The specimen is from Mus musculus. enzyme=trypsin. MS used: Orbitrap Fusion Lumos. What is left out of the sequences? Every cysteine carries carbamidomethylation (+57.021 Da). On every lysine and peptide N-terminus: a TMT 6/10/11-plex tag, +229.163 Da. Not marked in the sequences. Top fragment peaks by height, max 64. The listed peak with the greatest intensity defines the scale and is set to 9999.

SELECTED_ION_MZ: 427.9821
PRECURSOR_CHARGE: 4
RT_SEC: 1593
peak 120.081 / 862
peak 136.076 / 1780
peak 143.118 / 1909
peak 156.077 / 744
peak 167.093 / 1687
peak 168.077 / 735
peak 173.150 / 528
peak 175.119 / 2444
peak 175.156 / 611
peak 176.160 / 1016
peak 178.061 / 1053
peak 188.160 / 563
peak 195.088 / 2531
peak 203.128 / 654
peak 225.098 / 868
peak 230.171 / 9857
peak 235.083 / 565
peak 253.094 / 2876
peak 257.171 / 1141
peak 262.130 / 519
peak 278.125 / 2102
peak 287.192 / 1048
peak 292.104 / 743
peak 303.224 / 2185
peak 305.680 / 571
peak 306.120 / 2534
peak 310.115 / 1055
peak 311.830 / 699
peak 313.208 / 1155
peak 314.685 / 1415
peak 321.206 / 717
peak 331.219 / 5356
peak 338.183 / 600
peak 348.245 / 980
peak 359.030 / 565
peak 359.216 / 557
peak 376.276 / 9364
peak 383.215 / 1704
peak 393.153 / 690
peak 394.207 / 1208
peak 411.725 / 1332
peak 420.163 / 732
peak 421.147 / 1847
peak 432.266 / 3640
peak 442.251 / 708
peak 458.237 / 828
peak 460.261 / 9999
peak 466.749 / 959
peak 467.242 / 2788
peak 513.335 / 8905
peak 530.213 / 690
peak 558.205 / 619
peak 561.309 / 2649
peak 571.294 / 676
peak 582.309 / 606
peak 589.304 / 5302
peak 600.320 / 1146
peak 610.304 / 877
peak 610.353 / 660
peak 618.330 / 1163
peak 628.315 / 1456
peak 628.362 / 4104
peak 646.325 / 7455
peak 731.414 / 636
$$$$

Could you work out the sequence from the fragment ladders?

Precursor at m/z 427.9821 and 4+, hence neutral mass 1707.899 Da.

y series, C-terminal residue first, counted from water plus a proton (19.018):
y1 376.276: +357.258 = K(+229.16)
y2 513.335: +137.059 = H
y3 628.362: +115.027 = D
Remaining mass between the last y ion and MH+: 1080.54 = residues not identified by this step

b ions, from the N-terminus, starting at a proton (1.007):
b1 331.219: +330.212 = T with the terminal +229.16
b2 460.261: +129.042 = E
b3 589.304: +129.043 = E
b4 646.325: +57.021 = G

From b 646.325, y 628.362 and the neutral mass: 435.23 = residues not identified by this step

Sequence with mass gaps: TEEG[435.23]DHK.

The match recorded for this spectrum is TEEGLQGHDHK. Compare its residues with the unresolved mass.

435.23 = LQGH (calculated 435.223)
Whole peptide: calculated 1707.895 Da, measured 1707.899.

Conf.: 0.99
Labelled peaks: y1 at 376.28 | y2 at 513.34 | y2 2+ at 257.17 | y3 at 628.36 | y3 2+ at 314.69 | y4 2+ at 383.22 | y5 2+ at 411.73 | b1 at 331.22 | b2 at 460.26 | b3 at 589.30 | b4 at 646.33 | y3-H2O at 610.35 | y3-H2O 2+ at 305.68 | y6-H2O 2+ at 466.75 | y6-NH3 2+ at 467.24 | b2-H2O at 442.25 | b3-H2O at 571.29 | b4-H2O at 628.32 | a1 at 303.22 | a2 at 432.27 | a3 at 561.31 | a4 at 618.33 | GH-CO internal at 167.09 | GH internal at 195.09 | HD-CO internal at 225.10 | HD internal at 253.09 | GHD internal at 310.12 | cleaved tag at 230.17